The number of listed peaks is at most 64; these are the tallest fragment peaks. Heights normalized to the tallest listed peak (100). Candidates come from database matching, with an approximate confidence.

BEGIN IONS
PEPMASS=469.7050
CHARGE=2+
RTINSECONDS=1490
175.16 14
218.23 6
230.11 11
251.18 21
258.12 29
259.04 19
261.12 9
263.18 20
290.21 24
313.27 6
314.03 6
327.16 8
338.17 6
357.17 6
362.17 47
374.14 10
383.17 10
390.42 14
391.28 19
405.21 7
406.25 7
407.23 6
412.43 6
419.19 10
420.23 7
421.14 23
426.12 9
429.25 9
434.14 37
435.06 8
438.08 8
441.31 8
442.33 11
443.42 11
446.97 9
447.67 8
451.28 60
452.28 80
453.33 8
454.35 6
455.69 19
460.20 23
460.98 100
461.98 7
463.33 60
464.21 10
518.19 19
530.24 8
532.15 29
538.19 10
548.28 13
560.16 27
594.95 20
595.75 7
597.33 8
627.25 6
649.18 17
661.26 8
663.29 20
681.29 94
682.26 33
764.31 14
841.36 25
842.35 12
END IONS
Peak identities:
- y1 +R, 175.16
- y2 +D, 290.21
- y3 +E, 419.19
- y4 +V, 518.19
- y5 +Y, 681.29
- y6 +C[+57.0215], 841.36
- b2 +PC[+57.0215], 258.12
- b3 +Y, 421.14
- b5 +VE, 649.18
- b6 +D, 764.31
- y5-H2O, 663.29
- a2, 230.11
- parent-H2O 2+, 460.98
- y5 M+1, 682.26
- y6 M+1, 842.35
Putative IDs: {"PC[+57.0215]YVEDR": "confident, 99%"}
Modifications: carbamidomethylation on C2
Molecular formula: C39H59N11O14S
Theoretical neutral mass: 937.3964 Da
Error: -1.0 ppm
Intensity explained: 37%
Backbone bonds with an ion: 6 of 6
From protein: Probable hypoxanthine oxidase XdhD (xdhD, Q8XD64)
Residues whose order the peaks leave open: none

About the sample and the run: The sample material stems from Escherichia coli. Conditions of this sample: method: C18 nanoLC, Orbitrap Fusion Lumos, positive mode, DDA CID. Peptides were produced with trypsin as the protease. Dissociation method: CID. The fragment scans are low resolution (about ±0.5 m/z).